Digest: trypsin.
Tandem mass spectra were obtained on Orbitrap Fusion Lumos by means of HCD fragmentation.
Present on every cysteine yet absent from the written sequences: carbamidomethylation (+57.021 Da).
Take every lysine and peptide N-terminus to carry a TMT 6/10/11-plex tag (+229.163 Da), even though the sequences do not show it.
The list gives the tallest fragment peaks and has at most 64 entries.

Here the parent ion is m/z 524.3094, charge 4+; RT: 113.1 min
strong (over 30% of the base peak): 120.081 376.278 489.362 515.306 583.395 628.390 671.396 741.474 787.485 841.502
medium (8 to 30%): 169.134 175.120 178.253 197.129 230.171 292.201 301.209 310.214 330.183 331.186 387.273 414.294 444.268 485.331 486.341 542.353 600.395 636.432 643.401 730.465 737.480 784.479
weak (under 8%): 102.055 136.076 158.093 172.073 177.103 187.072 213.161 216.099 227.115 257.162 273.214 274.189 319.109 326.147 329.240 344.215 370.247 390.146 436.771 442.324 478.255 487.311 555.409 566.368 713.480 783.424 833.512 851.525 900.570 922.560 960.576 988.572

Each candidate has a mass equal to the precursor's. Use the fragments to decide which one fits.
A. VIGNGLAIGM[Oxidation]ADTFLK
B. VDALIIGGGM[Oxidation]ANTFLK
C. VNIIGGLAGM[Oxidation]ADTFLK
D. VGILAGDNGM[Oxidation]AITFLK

B, namely VDALIIGGGM[Oxidation]ANTFLK. b and y ions that find a matching peak: 6 for A, 11 for B, 5 for C and 5 for D.

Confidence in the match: 99%
Peak assignments: [(120.081, "F immonium"), (628.390, "b4"), (515.306, "b3"), (376.278, "y1"), (489.362, "y2"), (741.474, "b5"), (444.268, "b2"), (230.171, "whole tag"), (636.432, "y3"), (737.480, "y4"), (600.395, "a4"), (319.109, "internal-GGGM[Oxidation]"), (833.512, "y5-H2O"), (329.240, "b1"), (487.311, "a3"), (851.525, "y5"), (390.146, "internal-GM[Oxidation]AN"), (922.560, "y6"), (172.073, "internal-GGG"), (713.480, "a5")]